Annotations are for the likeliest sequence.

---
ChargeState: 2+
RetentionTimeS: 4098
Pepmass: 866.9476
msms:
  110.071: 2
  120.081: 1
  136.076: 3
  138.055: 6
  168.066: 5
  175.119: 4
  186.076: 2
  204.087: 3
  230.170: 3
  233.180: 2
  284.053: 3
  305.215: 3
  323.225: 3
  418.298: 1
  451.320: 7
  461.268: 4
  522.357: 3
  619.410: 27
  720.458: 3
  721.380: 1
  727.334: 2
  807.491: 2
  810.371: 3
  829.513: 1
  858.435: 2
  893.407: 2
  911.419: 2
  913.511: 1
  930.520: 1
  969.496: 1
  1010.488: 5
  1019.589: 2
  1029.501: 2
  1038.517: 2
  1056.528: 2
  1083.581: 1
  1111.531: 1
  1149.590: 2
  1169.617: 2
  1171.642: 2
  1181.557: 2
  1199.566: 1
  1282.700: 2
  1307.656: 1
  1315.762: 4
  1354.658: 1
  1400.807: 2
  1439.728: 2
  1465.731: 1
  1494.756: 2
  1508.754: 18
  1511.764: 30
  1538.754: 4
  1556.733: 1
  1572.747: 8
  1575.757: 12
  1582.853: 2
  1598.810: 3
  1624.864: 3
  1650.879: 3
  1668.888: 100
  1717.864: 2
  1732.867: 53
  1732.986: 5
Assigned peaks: imm. F (120.08) | y1 (175.12) | intact tag (305.22) | b6 (721.38) | prec-NH3(2+) (858.44) | b8 (969.50) | b9-H2O (1038.52) | b9 (1056.53) | y11-CH4SO (1149.59) | b10 (1169.62) | b11 (1282.70) | y13-CH4SO (1307.66)
Best hit: (+304.21)-GGTGSGFTSLLM(+15.99)ER [favoured, 70%]; another sequence or form [outside chance, 30%]

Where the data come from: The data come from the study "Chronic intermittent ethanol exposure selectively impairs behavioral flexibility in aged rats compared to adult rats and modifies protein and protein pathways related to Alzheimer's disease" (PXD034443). Sample source (organism): Rattus norvegicus. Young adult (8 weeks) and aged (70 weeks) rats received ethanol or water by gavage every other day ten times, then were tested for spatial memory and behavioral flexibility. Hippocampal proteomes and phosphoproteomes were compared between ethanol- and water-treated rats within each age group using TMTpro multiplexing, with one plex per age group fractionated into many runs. The protease used was trypsin. Acquisition instrument: Q Exactive HF.